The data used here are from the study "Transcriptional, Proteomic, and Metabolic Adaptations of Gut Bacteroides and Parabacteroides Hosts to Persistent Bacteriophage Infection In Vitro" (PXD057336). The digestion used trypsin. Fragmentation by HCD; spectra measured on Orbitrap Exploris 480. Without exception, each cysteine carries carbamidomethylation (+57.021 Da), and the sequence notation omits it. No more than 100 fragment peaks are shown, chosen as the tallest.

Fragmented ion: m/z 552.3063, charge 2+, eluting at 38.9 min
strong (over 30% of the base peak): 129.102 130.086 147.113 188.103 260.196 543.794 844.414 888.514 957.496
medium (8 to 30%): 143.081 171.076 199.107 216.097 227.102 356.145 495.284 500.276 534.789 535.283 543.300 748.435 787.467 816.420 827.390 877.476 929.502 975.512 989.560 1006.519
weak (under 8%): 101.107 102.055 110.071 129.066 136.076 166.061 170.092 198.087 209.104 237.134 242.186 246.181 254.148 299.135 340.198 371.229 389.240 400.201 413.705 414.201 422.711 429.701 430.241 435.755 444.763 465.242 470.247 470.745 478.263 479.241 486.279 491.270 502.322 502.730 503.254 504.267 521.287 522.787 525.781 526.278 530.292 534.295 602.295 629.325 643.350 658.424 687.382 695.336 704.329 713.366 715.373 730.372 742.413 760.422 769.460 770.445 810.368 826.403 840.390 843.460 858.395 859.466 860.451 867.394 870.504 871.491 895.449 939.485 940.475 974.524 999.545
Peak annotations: 147.113 y1 +K; 260.196 y2 +L; 389.240 y3 +E; 502.322 y4 +L; 658.424 y5 +R; 787.467 y6 +E; 888.514 y7 +T; 444.763 y7++; 989.560 y8 +T; 495.284 y8++; 216.097 b2 +NT; 715.373 b6; 844.414 b7 +E; 422.711 b7++; 957.496 b8 +L; 129.102 y1-H2O; 130.086 y1-NH3; 242.186 y2-H2O; 371.229 y3-H2O; 769.460 y6-H2O; 770.445 y6-NH3; 870.504 y7-H2O; 871.491 y7-NH3; 435.755 y7-H2O++; 486.279 y8-H2O++; 198.087 b2-H2O; 299.135 b3-H2O; 826.403 b7-H2O; 827.390 b7-NH3; 413.705 b7-H2O++; 414.201 b7-NH3++; 939.485 b8-H2O; 940.475 b8-NH3; 470.247 b8-H2O++; 470.745 b8-NH3++; 188.103 a2; 687.382 a6; 816.420 a7; 929.502 a8; 543.300 precursor-H2O++; 543.794 precursor-NH3++; 101.107 K immonium; 102.055 E immonium
Assignment: NTTERLELK
Est. probability: 99%
Also possible: n/a
Mods: none
Molecular formula: C46H82N14O17
Mass error: -0.2 ppm
Matched intensity: 72%
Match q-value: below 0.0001
Order taken from the database: none